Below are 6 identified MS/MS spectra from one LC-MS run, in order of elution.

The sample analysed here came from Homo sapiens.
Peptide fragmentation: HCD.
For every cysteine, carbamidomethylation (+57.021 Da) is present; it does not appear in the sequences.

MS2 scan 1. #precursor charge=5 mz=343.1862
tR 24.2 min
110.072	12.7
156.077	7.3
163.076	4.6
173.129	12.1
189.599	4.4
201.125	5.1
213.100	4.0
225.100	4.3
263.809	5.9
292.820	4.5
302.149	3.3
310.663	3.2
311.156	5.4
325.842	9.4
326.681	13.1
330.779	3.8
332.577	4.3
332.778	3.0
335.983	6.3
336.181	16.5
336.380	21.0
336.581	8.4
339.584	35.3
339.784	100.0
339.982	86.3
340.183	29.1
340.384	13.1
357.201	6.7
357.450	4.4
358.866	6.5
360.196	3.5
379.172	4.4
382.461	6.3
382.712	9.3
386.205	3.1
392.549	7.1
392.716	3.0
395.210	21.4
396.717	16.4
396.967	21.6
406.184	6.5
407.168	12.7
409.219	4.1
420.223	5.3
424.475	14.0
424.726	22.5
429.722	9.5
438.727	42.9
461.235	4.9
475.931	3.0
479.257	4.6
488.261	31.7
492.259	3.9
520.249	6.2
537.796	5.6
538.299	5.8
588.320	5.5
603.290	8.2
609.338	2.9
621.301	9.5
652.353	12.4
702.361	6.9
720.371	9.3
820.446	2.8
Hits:
* QGTHITVVSHSRPVGH: near certain, 99%
Ion assignments: y1 = 156.077, y2 = 213.100, y4 = 409.219, y6 = 652.353, y6++ = 326.681, y7++ = 395.210, y7+++ = 263.809, y8++ = 438.727, y8+++ = 292.820, y9++ = 488.261, y9+++ = 325.842, y10++ = 537.796, y10+++ = 358.866, y11++ = 588.320, y11+++ = 392.549, y13+++ = 475.931, y7-H2O++ = 386.205, y8-H2O++ = 429.722, y9-H2O++ = 479.257, b4-H2O = 406.184, b4-NH3 = 407.168, b5-NH3 = 520.249, b6-NH3 = 621.301, b6-H2O++ = 310.663, b6-NH3++ = 311.156, b7-NH3 = 720.371, b7-H2O++ = 360.196, precursor-H2O^5 = 339.584, precursor-NH3^5 = 339.784, TV-CO internal = 173.129, TV internal = 201.125, SH internal = 225.100, Imm-H = 110.072, precursor-NH3^5 M+1 = 339.982, precursor-NH3^5 M+2 = 340.183, precursor-NH3^5 M+3 = 340.384, y10++ M+1 = 538.299

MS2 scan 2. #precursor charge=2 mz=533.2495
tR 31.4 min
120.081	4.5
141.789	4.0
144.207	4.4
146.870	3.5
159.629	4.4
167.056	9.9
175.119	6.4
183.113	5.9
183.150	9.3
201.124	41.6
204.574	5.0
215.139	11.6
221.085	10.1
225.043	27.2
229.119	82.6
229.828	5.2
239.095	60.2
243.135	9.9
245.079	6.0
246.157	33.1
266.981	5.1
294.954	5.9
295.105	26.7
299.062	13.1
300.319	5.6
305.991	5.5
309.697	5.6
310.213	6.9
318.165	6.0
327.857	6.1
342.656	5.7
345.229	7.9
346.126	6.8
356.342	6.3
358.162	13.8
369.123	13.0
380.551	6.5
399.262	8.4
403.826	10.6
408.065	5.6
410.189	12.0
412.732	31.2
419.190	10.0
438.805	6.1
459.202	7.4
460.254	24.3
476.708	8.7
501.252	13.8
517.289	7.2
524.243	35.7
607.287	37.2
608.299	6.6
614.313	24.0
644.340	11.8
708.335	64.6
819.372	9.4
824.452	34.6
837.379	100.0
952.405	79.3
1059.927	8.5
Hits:
* LDETM(ox)DVAR: near certain, 99%
Ion assignments: y1 = 175.119, y2 = 246.157, y3 = 345.229, y4 = 460.254, y5 = 607.287, y6 = 708.335, y7 = 837.379, y7++ = 419.190, y8 = 952.405, y8++ = 476.708, b2 = 229.119, b3 = 358.162, y6-CH4SO = 644.340, y7-H2O = 819.372, y7-H2O++ = 410.189, a2 = 201.124, precursor-CH4SO++ = 501.252, precursor-H2O++ = 524.243, DE internal = 245.079, DET internal = 346.126

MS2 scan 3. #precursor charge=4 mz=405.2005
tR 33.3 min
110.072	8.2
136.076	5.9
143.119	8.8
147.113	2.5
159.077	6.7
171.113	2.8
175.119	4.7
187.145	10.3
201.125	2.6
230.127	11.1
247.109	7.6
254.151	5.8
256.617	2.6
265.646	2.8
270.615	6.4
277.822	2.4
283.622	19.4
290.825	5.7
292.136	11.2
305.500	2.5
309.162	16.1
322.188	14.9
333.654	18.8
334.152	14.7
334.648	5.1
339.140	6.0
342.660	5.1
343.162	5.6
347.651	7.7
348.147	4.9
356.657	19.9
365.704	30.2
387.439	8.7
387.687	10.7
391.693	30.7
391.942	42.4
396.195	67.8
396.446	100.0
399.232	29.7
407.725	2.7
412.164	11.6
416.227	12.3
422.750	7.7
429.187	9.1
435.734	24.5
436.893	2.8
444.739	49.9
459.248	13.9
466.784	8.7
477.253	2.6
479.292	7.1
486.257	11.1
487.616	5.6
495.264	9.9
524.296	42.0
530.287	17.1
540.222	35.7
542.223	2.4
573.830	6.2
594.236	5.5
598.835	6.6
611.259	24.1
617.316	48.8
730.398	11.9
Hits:
* EYHQATGTLSAHFR: near certain, 99%
Ion assignments: y1 = 175.119, y2 = 322.188, y3 = 459.248, y3++ = 230.127, y4 = 530.287, y4++ = 265.646, y5 = 617.316, y5++ = 309.162, y6 = 730.398, y6++ = 365.704, y7++ = 416.227, y7+++ = 277.822, y8++ = 444.739, y9++ = 495.264, y8-H2O++ = 435.734, y9-H2O++ = 486.257, b3-H2O = 412.164, b4-H2O = 540.222, b4-H2O++ = 270.615, b5-H2O = 611.259, b6-H2O++ = 356.657, TG internal = 159.077, LS internal = 201.125, YHQ internal = 429.187, Imm-H = 110.072, Imm-Y = 136.076

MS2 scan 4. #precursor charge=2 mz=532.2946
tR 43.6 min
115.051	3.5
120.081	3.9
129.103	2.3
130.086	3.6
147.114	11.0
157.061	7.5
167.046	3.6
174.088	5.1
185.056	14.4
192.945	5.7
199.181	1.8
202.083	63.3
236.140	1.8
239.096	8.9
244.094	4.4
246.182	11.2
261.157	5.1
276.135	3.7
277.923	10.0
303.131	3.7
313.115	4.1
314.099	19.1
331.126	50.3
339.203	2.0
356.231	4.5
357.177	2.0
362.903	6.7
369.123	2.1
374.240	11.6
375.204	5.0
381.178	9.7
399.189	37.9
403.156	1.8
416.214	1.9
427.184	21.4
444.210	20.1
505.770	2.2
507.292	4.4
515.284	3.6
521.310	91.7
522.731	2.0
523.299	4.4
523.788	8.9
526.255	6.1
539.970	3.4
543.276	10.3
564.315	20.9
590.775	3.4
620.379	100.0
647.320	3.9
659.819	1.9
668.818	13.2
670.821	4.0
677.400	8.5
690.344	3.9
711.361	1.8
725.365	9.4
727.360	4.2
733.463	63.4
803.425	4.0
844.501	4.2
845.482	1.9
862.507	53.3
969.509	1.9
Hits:
* SNELVFQVK: near certain, 99%
Ion assignments: y1 = 147.114, y2 = 246.182, y3 = 374.240, y4 = 521.310, y4++ = 261.157, y5 = 620.379, y6 = 733.463, y7 = 862.507, b2 = 202.083, b3 = 331.126, b4 = 444.210, b5 = 543.276, b6 = 690.344, y1-H2O = 129.103, y1-NH3 = 130.086, y3-H2O = 356.231, y7-H2O = 844.501, y7-NH3 = 845.482, b2-NH3 = 185.056, b3-H2O = 313.115, b3-NH3 = 314.099, b4-NH3 = 427.184, b5-NH3 = 526.255, a2 = 174.088, a3 = 303.131, a4 = 416.214, a5 = 515.284, NE internal = 244.094, FQ internal = 276.135, NEL internal = 357.177, VFQ internal = 375.204, Imm-F = 120.081

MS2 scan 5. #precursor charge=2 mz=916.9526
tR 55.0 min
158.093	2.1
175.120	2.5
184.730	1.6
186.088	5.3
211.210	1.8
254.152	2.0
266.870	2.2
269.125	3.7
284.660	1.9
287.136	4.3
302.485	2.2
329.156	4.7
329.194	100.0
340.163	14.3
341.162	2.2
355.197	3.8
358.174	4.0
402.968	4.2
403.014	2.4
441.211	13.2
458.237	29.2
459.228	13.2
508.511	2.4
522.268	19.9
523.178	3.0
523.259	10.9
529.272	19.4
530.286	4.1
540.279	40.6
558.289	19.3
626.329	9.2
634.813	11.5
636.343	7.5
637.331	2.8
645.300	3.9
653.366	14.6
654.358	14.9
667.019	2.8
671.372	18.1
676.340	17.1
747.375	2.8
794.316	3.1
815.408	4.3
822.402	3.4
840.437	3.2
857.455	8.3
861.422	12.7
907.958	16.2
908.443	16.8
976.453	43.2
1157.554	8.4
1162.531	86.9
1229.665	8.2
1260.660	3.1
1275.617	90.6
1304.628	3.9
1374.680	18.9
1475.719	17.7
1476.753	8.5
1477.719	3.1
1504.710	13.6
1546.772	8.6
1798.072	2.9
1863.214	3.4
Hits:
* NATATVLWDNAFAEPGR: near certain, 99%
Ion assignments: y1 = 175.120, y3 = 329.194, y4 = 458.237, y5 = 529.272, y6 = 676.340, y7 = 747.375, y8 = 861.422, y9 = 976.453, y10 = 1162.531, y11 = 1275.617, y12 = 1374.680, y13 = 1475.719, y14 = 1546.772, b2 = 186.088, b3 = 287.136, b4 = 358.174, b5 = 459.228, b6 = 558.289, b7 = 671.372, b8 = 857.455, b11 = 1157.554, b12 = 1304.628, b14 = 1504.710, y15-H2O++ = 815.408, b3-H2O = 269.125, b4-H2O = 340.163, b5-H2O = 441.211, b6-H2O = 540.279, b7-H2O = 653.366, b8-NH3 = 840.437, a2 = 158.093, precursor-H2O++ = 907.958, precursor-NH3++ = 908.443

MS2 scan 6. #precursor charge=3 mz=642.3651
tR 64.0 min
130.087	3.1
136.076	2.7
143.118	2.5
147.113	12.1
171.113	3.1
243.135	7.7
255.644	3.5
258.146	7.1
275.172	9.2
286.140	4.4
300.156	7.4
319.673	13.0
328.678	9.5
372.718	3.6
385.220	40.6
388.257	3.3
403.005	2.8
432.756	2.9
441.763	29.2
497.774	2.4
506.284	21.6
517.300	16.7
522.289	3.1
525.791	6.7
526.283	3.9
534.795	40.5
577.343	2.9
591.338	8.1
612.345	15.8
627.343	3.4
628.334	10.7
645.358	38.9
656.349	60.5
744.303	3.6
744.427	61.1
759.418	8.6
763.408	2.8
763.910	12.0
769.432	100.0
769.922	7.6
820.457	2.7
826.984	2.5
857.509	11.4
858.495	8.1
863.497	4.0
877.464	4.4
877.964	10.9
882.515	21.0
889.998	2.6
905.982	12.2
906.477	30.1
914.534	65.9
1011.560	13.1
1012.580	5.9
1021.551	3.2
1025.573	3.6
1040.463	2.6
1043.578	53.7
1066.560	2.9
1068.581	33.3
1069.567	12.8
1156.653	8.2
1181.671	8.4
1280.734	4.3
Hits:
* RAQATQLLEGLVQELQK: near certain, 99%
Ion assignments: y1 = 147.113, y2 = 275.172, y3 = 388.257, y4 = 517.300, y5 = 645.358, y6 = 744.427, y6++ = 372.718, y7 = 857.509, y8 = 914.534, y9 = 1043.578, y9++ = 522.289, y10 = 1156.653, b6 = 656.349, b6++ = 328.678, b7 = 769.432, b7++ = 385.220, b8 = 882.515, b8++ = 441.763, b9 = 1011.560, b9++ = 506.284, b10 = 1068.581, b10++ = 534.795, b11 = 1181.671, b11++ = 591.338, b12 = 1280.734, b16++ = 889.998, y1-NH3 = 130.087, y2-NH3 = 258.146, y5-H2O = 627.343, y5-NH3 = 628.334, y9-H2O = 1025.573, b5-H2O++ = 255.644, b6-H2O++ = 319.673, b8-H2O++ = 432.756, b9-NH3++ = 497.774, b10-H2O++ = 525.791, b10-NH3++ = 526.283, GL-CO internal = 143.118, GL internal = 171.113, LE internal = 243.135, LEG internal = 300.156